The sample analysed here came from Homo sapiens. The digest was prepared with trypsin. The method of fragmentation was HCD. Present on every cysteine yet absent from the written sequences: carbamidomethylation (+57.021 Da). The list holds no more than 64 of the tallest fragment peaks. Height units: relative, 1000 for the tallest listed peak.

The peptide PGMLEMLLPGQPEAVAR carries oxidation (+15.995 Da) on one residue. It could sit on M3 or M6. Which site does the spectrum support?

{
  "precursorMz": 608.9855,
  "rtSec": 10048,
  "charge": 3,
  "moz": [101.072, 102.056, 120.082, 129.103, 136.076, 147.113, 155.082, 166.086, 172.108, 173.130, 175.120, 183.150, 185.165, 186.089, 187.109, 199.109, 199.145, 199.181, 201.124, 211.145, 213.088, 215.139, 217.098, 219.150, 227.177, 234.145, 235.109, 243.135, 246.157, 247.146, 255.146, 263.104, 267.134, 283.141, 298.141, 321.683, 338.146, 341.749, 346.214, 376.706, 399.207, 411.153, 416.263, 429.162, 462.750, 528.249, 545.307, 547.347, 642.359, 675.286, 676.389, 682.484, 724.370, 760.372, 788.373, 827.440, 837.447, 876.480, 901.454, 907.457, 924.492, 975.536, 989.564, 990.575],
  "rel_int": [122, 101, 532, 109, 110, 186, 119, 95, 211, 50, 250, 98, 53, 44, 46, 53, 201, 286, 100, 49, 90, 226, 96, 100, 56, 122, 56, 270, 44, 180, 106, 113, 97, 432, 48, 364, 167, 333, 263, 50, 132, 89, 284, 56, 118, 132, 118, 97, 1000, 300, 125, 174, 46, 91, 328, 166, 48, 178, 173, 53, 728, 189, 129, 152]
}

So it is M6: PGMLEM(+15.99)LLPGQPEAVAR. Ion(s) b4 at 399.207 and b5 at 528.249: match for M6, no match for M3.

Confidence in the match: near certain
Annotation: 101.07 (immonium Q), 102.06 (immonium E), 155.08 (b2), 175.12 (y1), 246.16 (y2), 283.14 (internal PGQ), 298.14 (internal PEA), 321.68 (y6²⁺), 376.71 (y7-H2O²⁺), 399.21 (b4), 416.26 (y4), 462.75 (y9²⁺), 528.25 (b5), 545.31 (y5), 642.36 (y6), 675.29 (b6), 724.37 (b7-CH4SO), 760.37 (a7), 788.37 (b7), 827.44 (y8), 901.45 (b8), 924.49 (y9)